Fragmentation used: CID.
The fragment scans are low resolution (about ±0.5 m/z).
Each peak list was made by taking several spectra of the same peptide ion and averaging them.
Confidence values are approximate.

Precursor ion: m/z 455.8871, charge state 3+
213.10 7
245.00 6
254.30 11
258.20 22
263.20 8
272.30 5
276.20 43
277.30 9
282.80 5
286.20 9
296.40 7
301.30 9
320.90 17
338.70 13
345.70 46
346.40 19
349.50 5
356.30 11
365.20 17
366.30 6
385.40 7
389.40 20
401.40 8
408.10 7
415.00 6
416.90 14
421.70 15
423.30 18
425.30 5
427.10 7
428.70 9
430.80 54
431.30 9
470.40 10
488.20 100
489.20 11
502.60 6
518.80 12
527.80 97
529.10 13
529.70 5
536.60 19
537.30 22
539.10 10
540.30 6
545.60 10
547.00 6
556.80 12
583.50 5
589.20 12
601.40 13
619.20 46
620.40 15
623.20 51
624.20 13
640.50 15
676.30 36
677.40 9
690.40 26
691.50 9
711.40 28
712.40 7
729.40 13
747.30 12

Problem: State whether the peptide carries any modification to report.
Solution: Negative.

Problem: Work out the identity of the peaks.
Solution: 276.20 is y2 +EK; 589.20 is y5 +TPD; 676.30 is y6 +S; 338.70 is y6^2; 747.30 is y7 +A; 556.80 is y10^2 +FSM; 254.30 is b2 +RP; 401.40 is b3 +F; 619.20 is b5 +SM; 690.40 is b6 +A; 345.70 is b6^2; 389.40 is b7^2 +S; 430.80 is b8-18^2 or y8-18^2; 488.20 is y4 or b4; 601.40 is b11-18^2 or b5-18; 677.40 is y6 iso1; 691.50 is b6 iso1

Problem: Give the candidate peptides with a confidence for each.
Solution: RPFSMASTPDEK
ID confidence: near certain, 99%

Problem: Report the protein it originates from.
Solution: NAD(P)H-flavin reductase (fre, P0AEN1), residues 47 to 58.

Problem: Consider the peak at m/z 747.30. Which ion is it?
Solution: m/z 747.30 is assigned as y7, that is, the last 7 residues (ASTPDEK), charge 1+.